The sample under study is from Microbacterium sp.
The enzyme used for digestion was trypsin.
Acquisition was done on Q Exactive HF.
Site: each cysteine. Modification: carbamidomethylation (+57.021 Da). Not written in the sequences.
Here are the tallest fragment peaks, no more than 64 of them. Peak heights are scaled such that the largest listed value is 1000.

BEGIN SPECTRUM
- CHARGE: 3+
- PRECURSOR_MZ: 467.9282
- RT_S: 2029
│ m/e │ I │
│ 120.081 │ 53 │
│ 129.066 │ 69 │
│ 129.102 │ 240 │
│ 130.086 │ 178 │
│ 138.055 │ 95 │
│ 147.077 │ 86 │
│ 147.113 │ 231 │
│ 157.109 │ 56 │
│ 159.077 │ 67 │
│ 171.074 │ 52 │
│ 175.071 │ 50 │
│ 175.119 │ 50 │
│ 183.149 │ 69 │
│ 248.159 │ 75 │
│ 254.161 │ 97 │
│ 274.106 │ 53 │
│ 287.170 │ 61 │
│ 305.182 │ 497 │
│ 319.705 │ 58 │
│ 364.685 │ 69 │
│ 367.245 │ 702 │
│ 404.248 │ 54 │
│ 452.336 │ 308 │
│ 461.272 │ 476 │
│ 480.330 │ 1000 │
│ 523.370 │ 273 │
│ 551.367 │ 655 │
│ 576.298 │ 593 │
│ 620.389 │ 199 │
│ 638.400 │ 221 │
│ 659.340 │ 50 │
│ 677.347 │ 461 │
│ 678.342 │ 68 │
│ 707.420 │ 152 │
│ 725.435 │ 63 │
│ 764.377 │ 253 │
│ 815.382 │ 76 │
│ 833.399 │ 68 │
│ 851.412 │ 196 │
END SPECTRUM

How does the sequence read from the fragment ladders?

A precursor at m/z 467.9282 with charge 3+ means a neutral mass of 1400.763 Da.

y series, read from the C-terminus, starting from water plus a proton (19.018):
y1 147.113: +128.095 = K
y2 248.159: +101.046 = T
y3 305.182: +57.023 = G
y4 404.248: +99.066 = V
y5 461.272: +57.024 = G
y6 576.298: +115.026 = D
y7 677.347: +101.049 = T
y8 764.377: +87.030 = S
y9 851.412: +87.035 = S
The whole peptide (MH+) lies 550.36 above the last y ion, matching an unread stretch

b series (read from the N-terminus; start 1.007, a proton):
b2 254.161: +253.154 = possibly P + R
b3 367.245: +113.084 = L/I
b4 480.330: +113.085 = L/I
b5 551.367: +71.037 = A
b6 638.400: +87.033 = S
b7 725.435: +87.035 = S

These singly charged ions give only part of the sequence: [gap 253.154]LLASSTDGVGTK. Mass does not tell L from I, so L stands for either.

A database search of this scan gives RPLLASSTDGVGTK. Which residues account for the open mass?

Gap 253.154 -> RP (253.154)
The whole peptide comes to 1400.762 Da, against 1400.763 measured.

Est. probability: 99%
Assigned peaks:
y1+ 147.113
y2+ 248.159
y3+ 305.182
y4+ 404.248
y5+ 461.272
y6+ 576.298
y7+ 677.347
y8+ 764.377
y9+ 851.412
b2+ 254.161
b3+ 367.245
b4+ 480.330
b5+ 551.367
b6+ 638.400
b6++ 319.705
b7+ 725.435
y1-H2O+ 129.102
y1-NH3+ 130.086
y3-H2O+ 287.170
y7-H2O+ 659.340
y9-H2O+ 833.399
b3-H2O++ 175.119
b6-H2O+ 620.389
b7-H2O+ 707.420
a4+ 452.336
a5+ 523.370
int(SS-CO) 147.077
int(AS) 159.077
int(SS) 175.071
int(TDG) 274.106